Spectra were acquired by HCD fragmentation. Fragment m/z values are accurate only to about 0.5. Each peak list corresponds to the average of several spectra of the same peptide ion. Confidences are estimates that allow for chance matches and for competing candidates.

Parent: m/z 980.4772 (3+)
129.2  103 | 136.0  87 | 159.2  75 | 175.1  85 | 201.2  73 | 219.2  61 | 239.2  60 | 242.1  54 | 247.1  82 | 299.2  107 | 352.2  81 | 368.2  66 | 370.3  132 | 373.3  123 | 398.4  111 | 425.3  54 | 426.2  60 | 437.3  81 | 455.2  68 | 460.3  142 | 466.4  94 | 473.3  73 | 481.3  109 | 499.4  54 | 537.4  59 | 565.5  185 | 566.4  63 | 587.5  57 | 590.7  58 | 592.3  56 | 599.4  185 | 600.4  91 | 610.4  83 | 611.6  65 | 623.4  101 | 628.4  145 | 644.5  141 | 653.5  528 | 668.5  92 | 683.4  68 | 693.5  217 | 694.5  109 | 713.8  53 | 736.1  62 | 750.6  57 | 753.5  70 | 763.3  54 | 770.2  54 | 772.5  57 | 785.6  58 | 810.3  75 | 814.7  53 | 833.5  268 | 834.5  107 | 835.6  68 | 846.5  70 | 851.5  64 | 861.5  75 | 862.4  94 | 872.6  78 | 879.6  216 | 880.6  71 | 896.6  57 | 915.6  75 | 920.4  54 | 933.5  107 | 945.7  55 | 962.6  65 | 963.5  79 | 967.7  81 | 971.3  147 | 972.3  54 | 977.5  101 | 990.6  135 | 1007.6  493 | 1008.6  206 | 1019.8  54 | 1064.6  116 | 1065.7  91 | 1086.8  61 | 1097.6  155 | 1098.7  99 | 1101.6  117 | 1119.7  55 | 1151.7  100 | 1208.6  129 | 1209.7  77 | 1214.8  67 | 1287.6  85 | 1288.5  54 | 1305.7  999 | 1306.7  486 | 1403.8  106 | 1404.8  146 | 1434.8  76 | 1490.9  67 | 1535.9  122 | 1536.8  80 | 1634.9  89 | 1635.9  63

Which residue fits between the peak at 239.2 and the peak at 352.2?
Observed difference: 113.0. Matching residue: leucine or isoleucine (L/I). Residue mass: 113.1.

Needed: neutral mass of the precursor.
It is 2938.410 Da, since (m/z − 1.00728) × 3 gives that value.

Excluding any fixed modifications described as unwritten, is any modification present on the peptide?
No, none.

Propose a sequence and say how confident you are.
- THLNVQWQPSGGVTEPGSSGSPIYSPEK (0.99)

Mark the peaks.
373.3 y3 | 460.3 y4 | 623.4 y5 | 833.5 y7 | 920.4 y8 | 977.5 y9 | 1064.6 y10 | 1151.7 y11 | 1208.6 y12 | 1434.8 y14 | 1535.9 y15 | 846.5 y17++ | 239.2 b2 | 352.2 b3 | 466.4 b4 | 565.5 b5 | 693.5 b6 | 879.6 b7 | 1007.6 b8 | 1404.8 b13 | 753.5 b14++ | 129.2 y1-H2O | 861.5 b7-H2O | 862.4 b7-NH3 | 990.6 b8-NH3 | 537.4 a5 | 851.5 a7 | 653.5 b12++ or y13++ | 1305.7 y13 or b12 | 1634.9 y16 or b15 | 136.0 imm Y | 159.2 imm W | 566.4 b5 iso1 | 694.5 b6 iso1 | 834.5 y7 iso1 | 880.6 b7 iso1 | 1008.6 b8 iso1 | 1065.7 y10 iso1 | 1209.7 y12 iso1 | 1536.8 y15 iso1